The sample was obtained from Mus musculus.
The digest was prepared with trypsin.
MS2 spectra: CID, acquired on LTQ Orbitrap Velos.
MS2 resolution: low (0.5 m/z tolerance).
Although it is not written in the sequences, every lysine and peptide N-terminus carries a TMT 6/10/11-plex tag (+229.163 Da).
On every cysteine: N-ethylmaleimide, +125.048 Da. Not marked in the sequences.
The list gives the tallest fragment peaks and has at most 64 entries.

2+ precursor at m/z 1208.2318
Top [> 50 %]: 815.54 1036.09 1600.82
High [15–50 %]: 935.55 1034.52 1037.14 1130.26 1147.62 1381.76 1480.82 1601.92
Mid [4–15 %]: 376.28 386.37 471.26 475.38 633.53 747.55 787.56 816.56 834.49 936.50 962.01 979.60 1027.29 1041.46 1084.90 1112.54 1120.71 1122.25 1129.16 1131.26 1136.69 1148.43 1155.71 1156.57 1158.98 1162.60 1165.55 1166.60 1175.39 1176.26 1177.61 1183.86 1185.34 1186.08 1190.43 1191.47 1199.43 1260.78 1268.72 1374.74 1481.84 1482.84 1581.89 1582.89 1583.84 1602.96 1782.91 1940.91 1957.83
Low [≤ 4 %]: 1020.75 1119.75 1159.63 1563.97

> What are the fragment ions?
376.28  y1
475.38  y2
633.53  y4
747.55  y5
834.49  y6
935.55  y7
1034.52  y8
1147.62  y9
1260.78  y10
1374.74  y11
1600.82  y13
979.60  y14²⁺
1036.09  y15²⁺
815.54  b3
1041.46  b5
1155.71  b6
1268.72  b7
1381.76  b8
1480.82  b9
1581.89  b10
1782.91  b12
1940.91  b14
1583.84  y13-NH3
1027.29  y15-H2O²⁺
1563.97  b10-H2O
962.01  b14-H2O²⁺
787.56  a3
1199.43  precursor-H2O²⁺
816.56  b3 13C
936.50  y7 13C
1148.43  y9 13C
1156.57  b6 13C
1481.84  b9 13C
1601.92  y13 13C

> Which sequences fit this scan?
DLKPENILVTSNGTVK 0.99

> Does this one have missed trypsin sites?
Zero.

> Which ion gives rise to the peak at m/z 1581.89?
Assignment for m/z 1581.89: b10, i.e. the first 10 residues (DLKPENILVT), charge 1+.

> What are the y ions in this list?
y1, y2, y4, y5, y6, y7, y8, y9, y10, y11, y13, y14 and y15.

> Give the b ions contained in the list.
b3, b5, b6, b7, b8, b9, b10, b12 and b14.